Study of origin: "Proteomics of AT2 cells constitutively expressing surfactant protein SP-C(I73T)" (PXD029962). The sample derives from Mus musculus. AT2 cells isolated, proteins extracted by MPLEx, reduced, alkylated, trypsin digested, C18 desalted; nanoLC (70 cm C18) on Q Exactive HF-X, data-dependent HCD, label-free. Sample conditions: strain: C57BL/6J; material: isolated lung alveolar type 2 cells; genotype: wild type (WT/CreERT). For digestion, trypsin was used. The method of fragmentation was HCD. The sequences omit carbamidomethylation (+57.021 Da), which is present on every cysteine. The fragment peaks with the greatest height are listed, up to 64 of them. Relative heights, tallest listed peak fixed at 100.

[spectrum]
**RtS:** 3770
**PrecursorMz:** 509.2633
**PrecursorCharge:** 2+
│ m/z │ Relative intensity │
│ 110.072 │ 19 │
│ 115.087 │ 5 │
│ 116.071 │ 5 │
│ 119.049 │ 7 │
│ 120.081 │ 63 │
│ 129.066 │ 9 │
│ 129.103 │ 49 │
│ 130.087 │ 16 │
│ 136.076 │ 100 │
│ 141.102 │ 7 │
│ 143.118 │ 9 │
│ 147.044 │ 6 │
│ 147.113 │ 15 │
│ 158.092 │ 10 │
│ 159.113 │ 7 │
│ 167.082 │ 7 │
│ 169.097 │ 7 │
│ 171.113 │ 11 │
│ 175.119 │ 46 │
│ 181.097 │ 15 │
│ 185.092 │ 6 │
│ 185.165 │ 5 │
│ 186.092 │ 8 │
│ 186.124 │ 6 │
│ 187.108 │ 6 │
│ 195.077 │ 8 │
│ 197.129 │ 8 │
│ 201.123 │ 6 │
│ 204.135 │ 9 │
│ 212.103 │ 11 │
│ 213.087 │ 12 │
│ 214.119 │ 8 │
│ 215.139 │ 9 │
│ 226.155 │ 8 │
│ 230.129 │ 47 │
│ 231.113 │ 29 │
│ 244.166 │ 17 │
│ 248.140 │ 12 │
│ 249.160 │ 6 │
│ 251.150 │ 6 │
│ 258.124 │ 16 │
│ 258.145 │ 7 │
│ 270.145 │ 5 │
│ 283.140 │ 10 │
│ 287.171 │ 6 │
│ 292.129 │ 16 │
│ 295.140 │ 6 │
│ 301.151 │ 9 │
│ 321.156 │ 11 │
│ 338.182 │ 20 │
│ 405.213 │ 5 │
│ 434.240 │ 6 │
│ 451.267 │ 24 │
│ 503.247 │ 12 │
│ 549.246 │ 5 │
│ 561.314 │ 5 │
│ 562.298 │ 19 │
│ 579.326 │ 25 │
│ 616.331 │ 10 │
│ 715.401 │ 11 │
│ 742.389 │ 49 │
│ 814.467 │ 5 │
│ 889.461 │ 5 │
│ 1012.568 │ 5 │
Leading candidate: QFYQLYR
Confidence: near certain
Competing matches: none in contention
Modifications: none; Molecular formula: C49H68N12O12; Monoisotopic mass: 1016.5080 Da; Matched intensity: 47%; Residues the ladder does not order: none
Fragment matches:
imm(F): 120.081
imm(Y): 136.076
y1-NH3: 158.092
y1: 175.119
a2: 248.140
b2-H2O: 258.124
internal YQ: 292.129
y2-NH3: 321.156
y2: 338.182
internal YQL: 405.213
y3-NH3: 434.240
y3: 451.267
b4-H2O: 549.246
y4-H2O: 561.314
y4-NH3: 562.298
y4: 579.326
y5: 742.389
y6: 889.461